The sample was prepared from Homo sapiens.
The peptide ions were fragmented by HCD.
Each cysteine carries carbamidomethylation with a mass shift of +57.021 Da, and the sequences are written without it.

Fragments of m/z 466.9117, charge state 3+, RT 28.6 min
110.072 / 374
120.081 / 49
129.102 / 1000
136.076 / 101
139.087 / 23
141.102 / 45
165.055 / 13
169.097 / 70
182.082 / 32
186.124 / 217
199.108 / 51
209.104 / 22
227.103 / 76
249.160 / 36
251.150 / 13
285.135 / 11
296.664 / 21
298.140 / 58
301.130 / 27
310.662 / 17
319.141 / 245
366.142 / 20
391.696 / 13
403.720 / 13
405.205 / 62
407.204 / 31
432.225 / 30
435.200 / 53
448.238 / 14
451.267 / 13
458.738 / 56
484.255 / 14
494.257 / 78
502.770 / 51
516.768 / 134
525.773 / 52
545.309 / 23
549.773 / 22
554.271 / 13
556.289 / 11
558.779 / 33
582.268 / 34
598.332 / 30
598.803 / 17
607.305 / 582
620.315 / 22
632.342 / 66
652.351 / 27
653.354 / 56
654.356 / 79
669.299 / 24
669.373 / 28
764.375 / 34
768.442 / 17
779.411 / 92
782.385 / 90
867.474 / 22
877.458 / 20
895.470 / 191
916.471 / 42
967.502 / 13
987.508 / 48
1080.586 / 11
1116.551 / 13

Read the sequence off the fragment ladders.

For the precursor at m/z 466.9117 in charge state 3+, the neutral mass is 1397.713 Da.

From the C-terminus, the y series, with water plus one proton (19.018) as its origin:
y1 182.082: +163.064 = Y
y2 319.141: +137.059 = H
y3 432.225: +113.084 = L/I
y4 545.309: +113.084 = L/I
y5 632.342: +87.033 = S
y6 779.411: +147.069 = F
y7 916.471: +137.060 = H
y8 987.508: +71.037 = A
y9 1116.551: +129.043 = E
What remains between the final y ion and the whole peptide (MH+)? 282.17 = a gap that this step does not resolve

b-ion ladder, read starting at the N-terminus, from a single proton (1.007):
b2 186.124: +185.117 = a gap that fits G + K (order open)
b(n) 620.315: +434.191 = a gap that this step does not resolve
b(n) 967.502: +347.187 = a gap that this step does not resolve
b(n) 1080.586: +113.084 = L/I
End of the b ladder to MH+ - H2O: 300.12 = a gap that fits H + Y, or N + W (order open)

Given the precursor mass, the b ion at 186.124 and the y ion at 1116.551 break bonds that are 97.05 apart: P

From these steps alone: <185.117>PEAHFSLLHY. Read L as L or I.

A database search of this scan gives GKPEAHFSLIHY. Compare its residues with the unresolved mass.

185.117: GK, 185.116 by calculation
The whole peptide comes to 1397.709 Da, against 1397.713 measured.

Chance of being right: 99%
What each peak is:
m/z 110.072: immonium H
m/z 120.081: immonium F
m/z 136.076: immonium Y
m/z 169.097: b2-NH3
m/z 182.082: y1
m/z 186.124: b2
m/z 199.108: internal PE-CO
m/z 209.104: internal AH
m/z 227.103: internal PE
m/z 251.150: internal IH
m/z 285.135: internal HF
m/z 298.140: internal PEA
m/z 301.130: y2-H2O
m/z 310.662: b6(2+)
m/z 319.141: y2
m/z 405.205: y10(3+)
m/z 432.225: y3
m/z 435.200: internal PEAH
m/z 451.267: internal SLIH
m/z 458.738: y7(2+)
m/z 484.255: b9(2+)
m/z 494.257: y8(2+)
m/z 545.309: y4
m/z 549.773: y9-H2O(2+)
m/z 558.779: y9(2+)
m/z 582.268: internal PEAHF
m/z 607.305: y10(2+)
m/z 620.315: b6
m/z 632.342: y5
m/z 669.299: internal PEAHFS
m/z 779.411: y6
m/z 916.471: y7
m/z 967.502: b9
m/z 987.508: y8
m/z 1080.586: b10
m/z 1116.551: y9